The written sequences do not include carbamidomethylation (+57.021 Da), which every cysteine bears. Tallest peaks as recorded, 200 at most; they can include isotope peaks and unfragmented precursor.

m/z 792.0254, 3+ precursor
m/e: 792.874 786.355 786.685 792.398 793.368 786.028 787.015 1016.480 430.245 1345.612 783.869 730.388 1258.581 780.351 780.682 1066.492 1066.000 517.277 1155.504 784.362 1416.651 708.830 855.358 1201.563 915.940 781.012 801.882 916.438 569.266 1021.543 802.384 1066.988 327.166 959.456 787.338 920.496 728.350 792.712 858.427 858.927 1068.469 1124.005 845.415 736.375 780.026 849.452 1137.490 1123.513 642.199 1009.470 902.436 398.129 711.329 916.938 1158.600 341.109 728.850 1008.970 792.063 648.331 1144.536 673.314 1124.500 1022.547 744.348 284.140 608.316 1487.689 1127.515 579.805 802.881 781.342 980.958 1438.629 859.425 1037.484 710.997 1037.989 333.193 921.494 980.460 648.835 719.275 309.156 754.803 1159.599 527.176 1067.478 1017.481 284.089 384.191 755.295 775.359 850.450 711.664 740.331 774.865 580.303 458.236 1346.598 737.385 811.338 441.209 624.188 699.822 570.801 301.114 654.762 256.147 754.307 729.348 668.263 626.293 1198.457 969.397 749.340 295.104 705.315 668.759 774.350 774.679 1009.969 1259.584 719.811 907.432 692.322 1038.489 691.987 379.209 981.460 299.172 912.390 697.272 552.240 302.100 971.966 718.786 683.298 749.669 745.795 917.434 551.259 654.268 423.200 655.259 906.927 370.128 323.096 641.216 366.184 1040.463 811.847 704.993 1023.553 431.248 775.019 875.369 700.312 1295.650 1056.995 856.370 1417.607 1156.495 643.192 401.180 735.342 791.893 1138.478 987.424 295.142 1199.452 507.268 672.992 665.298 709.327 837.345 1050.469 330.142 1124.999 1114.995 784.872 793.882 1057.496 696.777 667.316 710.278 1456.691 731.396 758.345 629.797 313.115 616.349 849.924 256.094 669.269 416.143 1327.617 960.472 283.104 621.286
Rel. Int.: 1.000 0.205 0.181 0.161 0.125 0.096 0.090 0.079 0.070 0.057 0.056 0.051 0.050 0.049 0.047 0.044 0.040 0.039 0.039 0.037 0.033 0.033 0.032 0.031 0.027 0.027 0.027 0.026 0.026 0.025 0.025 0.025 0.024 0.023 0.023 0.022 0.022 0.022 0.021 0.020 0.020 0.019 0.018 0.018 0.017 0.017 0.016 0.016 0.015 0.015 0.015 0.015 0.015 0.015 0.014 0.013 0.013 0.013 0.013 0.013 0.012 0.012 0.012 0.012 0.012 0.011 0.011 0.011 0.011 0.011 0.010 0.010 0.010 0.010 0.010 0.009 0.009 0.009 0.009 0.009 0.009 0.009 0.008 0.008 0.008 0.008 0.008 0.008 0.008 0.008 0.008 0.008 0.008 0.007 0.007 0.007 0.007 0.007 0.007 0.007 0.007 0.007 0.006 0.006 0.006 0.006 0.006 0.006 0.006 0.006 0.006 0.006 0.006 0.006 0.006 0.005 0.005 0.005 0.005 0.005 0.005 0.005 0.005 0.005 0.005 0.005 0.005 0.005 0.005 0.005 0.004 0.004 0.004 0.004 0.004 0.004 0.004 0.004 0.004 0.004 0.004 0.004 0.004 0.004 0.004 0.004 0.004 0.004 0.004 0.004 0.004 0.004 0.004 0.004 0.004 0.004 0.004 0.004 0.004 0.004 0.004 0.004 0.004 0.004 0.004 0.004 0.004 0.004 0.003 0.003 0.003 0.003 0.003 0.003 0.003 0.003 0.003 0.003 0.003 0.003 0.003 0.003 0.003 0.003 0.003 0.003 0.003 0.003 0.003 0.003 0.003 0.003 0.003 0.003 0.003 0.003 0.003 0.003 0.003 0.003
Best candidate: QDGGGEDLFCHHTAIQTQGFR, 0.99
PTMs: only the fixed ones
Molecular formula: C100H148N32O34S
Precursor mass error: -0.5 ppm
Share of listed intensity explained: 33%
Bond coverage: 18 of 20
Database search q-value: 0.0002
Annotated peaks: 283.104 -> b3-H2O+, 284.089 -> b3-NH3+, 301.114 -> b3+, 302.100 -> internal GED, 341.109 -> b4-NH3+, 379.209 -> y3+, 398.129 -> b5-NH3+, 507.268 -> y4+, 527.176 -> b6-NH3+, 570.801 -> y10-H2O++, 579.805 -> y10++, 580.303 -> y10++ iso1, 608.316 -> y5+, 641.216 -> b7-H2O+, 642.199 -> b7-NH3+, 648.331 -> y11++, 648.835 -> y11++ iso1, 668.263 -> b12-H2O++, 668.759 -> b12-H2O++ iso1, 691.987 -> y18+++, 692.322 -> y18+++ iso1, 710.997 -> y19+++, 711.329 -> y19+++ iso1, 711.664 -> y19+++ iso2, 718.786 -> b13-H2O++, 719.275 -> b13-NH3++, 728.350 -> y12++, 728.850 -> y12++ iso1, 729.348 -> y12++ iso2, 736.375 -> y6+, 749.340 -> y20+++, 749.669 -> y20+++ iso1, 754.307 -> b8-H2O+, 754.803 -> b14-NH3++, 786.028 -> parent-H2O+++, 786.355 -> parent-NH3+++, 786.685 -> parent-NH3+++ iso1, 787.015 -> parent-NH3+++ iso2, 801.882 -> y13++, 802.384 -> y13++ iso1, 802.881 -> y13++ iso2, 811.338 -> b15-NH3++, 849.452 -> y7+, 850.450 -> y7+ iso1, 858.427 -> y14++, 858.927 -> y14++ iso1, 859.425 -> y14++ iso2, 875.369 -> b16-NH3++, 906.927 -> y15-H2O++, 907.432 -> y15-NH3++, 915.940 -> y15++, 916.438 -> y15++ iso1, 916.938 -> y15++ iso2, 917.434 -> y15++ iso3, 920.496 -> y8+, 921.494 -> y8+ iso1, 980.460 -> y16++, 980.958 -> y16++ iso1, 981.460 -> y16++ iso2, 1008.970 -> y17++, 1009.470 -> y17++ iso1, 1009.969 -> y17++ iso2, 1021.543 -> y9+, 1022.547 -> y9+ iso1, 1023.553 -> y9+ iso2, 1037.484 -> y18++, 1037.989 -> y18++ iso1, 1038.489 -> y18++ iso2, 1056.995 -> y19-H2O++, 1057.496 -> y19-H2O++ iso1, 1066.000 -> y19++, 1114.995 -> y20-NH3++, 1123.513 -> y20++, 1124.005 -> y20++ iso1, 1124.500 -> y20++ iso2, 1124.999 -> y20++ iso3, 1158.600 -> y10+, 1159.599 -> y10+ iso1, 1198.457 -> b11-H2O+, 1199.452 -> b11-H2O+ iso1, 1295.650 -> y11+

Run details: Sample: Myxococcus xanthus DK 1622. Sample conditions: strain: DK1622 background; material: cells. Digestion enzyme: trypsin. Fragment spectra were generated by HCD and measured on Orbitrap Exploris 480.